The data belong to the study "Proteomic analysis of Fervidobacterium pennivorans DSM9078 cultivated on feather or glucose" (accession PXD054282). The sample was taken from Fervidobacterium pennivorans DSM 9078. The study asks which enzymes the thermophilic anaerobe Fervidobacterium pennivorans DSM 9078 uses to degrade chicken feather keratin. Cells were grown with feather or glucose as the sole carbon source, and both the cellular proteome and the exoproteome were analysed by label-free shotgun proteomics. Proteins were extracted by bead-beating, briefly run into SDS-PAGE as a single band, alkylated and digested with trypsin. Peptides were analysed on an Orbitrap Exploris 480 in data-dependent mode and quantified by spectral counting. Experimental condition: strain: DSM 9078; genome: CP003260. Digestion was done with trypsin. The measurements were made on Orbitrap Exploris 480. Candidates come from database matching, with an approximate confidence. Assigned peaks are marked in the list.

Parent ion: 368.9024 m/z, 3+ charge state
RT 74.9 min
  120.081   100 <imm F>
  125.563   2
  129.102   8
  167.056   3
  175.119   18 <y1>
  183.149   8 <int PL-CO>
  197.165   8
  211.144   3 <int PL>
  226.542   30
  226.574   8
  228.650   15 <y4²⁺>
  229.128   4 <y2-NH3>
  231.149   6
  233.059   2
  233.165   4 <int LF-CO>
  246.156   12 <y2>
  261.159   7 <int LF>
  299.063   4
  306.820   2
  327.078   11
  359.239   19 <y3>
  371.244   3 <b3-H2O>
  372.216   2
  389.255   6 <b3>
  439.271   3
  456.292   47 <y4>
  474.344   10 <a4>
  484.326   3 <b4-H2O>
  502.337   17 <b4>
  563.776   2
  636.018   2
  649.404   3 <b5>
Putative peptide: KLFIFPLAR, secure, 99%
Formula: C56H89N13O10
Mass error: -0.1 ppm
Backbone bonds with an ion: 6 of 8
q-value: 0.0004
Protein match: ADP-heptose:LPS heptosyltransferase (Ferpe_1861, H9UEG8)
Protein positions: 163-171
Species: Fervidobacterium pennivorans
Precursor neutral mass: 1103.685 Da